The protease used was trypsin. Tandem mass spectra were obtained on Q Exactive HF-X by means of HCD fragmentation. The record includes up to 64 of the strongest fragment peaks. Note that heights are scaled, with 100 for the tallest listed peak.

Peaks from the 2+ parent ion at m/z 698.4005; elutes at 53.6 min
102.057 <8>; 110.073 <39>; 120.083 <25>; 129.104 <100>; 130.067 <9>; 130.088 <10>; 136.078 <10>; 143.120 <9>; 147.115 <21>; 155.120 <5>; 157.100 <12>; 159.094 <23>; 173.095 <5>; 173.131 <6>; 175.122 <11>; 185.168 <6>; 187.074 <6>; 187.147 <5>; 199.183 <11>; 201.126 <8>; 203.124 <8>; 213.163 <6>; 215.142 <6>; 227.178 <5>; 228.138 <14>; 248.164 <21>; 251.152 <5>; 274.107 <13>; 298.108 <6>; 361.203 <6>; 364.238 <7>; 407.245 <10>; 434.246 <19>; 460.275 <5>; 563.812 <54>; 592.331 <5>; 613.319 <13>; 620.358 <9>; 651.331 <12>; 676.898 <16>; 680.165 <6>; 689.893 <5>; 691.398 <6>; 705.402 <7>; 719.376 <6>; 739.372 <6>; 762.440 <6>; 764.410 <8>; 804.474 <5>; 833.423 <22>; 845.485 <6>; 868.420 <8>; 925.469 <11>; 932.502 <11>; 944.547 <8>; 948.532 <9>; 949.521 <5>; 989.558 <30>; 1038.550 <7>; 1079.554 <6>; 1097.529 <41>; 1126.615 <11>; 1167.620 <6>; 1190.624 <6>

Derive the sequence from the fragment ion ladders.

The 2+ precursor ion, m/z 698.4005, has neutral mass 1394.786 Da.

We read the y series from the C-terminus, starting from water plus a proton (19.018):
y1 147.115: +128.097 = K
y2 248.164: +101.049 = T
y3 434.246: +186.082 = W
y ion 705.402: +271.156 = a gap, left open
y ion 804.474: +99.072 = V
y ion 989.558: +185.084 = a gap (could be A + N, or G + Q, in either order)
y ion 1126.615: +137.057 = H
From the end of the y ladder to the whole peptide (MH+): 269.18 = a gap (could be L/I + R, in either order)

b series | from N-terminus | start H+ (1.007):
b ion 157.100: +156.093 = a gap (could be R, or G + V, in either order)
b ion 407.245: +250.145 = a gap (could be H + L/I, in either order)
b ion 592.331: +185.086 = a gap (could be A + N, or G + Q, in either order)
b ion 691.398: +99.067 = V
b ion 762.440: +71.042 = A

From b 157.100, y 1126.615 and the neutral mass: 113.09 = L/I
From b 762.440, y 434.246 and the neutral mass: 200.11 = a gap (could be L/I + S, or T + V, in either order)

Putting the steps together: {156.093}LH{185.086}VA{200.11}WTK. This is not a full sequence. Read L as L or I.

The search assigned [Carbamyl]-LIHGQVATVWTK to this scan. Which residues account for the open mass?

Gap 156.093 -> [Carbamyl]-L (156.090)
Gap 185.086 -> GQ (185.080)
Gap 200.11 -> TV (200.116)
Total: 1394.767 Da calculated, 1394.786 Da from the precursor.

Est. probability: 0.85
Fragment assignments: 110.073 [imm H], 129.104 [a1], 130.088 [y1-NH3], 147.115 [y1], 157.100 [b1], 159.094 [imm W], 173.095 [internal AT], 173.131 [internal TV-CO], 201.126 [internal TV], 228.138 [internal QV], 248.164 [y2], 251.152 [internal IH], 407.245 [b3], 434.246 [y3], 563.812 [y10++], 592.331 [b5], 620.358 [y11++], 689.893 [prec-NH3++], 691.398 [b6], 705.402 [y6], 762.440 [b7], 804.474 [y7], 944.547 [b9-H2O], 989.558 [y9], 1126.615 [y10]